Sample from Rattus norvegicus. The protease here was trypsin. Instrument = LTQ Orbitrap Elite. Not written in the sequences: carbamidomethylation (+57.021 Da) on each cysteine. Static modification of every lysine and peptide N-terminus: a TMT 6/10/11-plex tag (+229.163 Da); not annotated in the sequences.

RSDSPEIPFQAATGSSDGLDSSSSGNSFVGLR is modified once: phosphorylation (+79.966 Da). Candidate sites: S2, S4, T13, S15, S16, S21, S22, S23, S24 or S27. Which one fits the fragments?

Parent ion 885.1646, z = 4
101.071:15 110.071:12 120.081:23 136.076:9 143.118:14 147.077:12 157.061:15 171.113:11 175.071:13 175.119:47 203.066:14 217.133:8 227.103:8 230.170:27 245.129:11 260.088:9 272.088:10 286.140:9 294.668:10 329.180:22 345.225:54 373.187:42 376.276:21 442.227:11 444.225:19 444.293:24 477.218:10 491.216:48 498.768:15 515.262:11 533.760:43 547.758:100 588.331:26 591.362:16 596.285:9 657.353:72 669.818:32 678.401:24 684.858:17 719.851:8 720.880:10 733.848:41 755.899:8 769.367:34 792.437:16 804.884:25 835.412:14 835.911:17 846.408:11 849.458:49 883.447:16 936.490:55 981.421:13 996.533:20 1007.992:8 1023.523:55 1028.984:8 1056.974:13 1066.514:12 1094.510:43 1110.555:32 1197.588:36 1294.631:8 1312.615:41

The peptide is RSDS(ph)PEIPFQAATGSSDGLDSSSSGNSFVGLR, with the modification on S4. b3^2 at 294.668 and b3 at 588.331 will fit S4 but will not fit S2. Localization to S4 is in line with b6^2 at 491.216, b7^2 at 547.758 and b7 at 1094.510; localization to T13 is not. What is seen for b6^2 at 491.216, b7^2 at 547.758 and b7 at 1094.510 fits S4 and does not fit S15.

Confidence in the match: 0.99
Explained peaks:
mz,ion
101.07,immonium Q
120.08,immonium F
143.12,int GL-CO
147.08,int SS-CO
157.06,int SS-H2O
171.11,int GL
175.07,int SS
175.12,y1
203.07,int SD
217.13,int PF-CO
227.10,int PE
230.17,tag ion
245.13,int PF
260.09,int SDG
286.14,int DGL
294.67,b3^2
329.18,b4-H3PO4^2
345.23,y3
373.19,int PFQ
442.23,b6-H3PO4^2
444.23,int PFQA
444.29,y4
491.22,b6^2
498.77,b7-H3PO4^2
515.26,int PFQAA
547.76,b7^2
588.33,b3
591.36,y5
596.29,b8^2
657.35,b4-H3PO4
669.82,b9^2
678.40,y6
684.86,b10-H3PO4^2
733.85,b10^2
755.90,b12-H3PO4^2
769.37,b11^2
792.44,y7
804.88,b12^2
846.41,b13-H2O^2
849.46,y8
883.45,b6-H3PO4
936.49,y9
981.42,b6
996.53,b7-H3PO4
1007.99,b18-H3PO4^2
1023.52,y10
1056.97,b18^2
1066.51,a7
1094.51,b7
1110.56,y11
1197.59,y12
1312.62,y13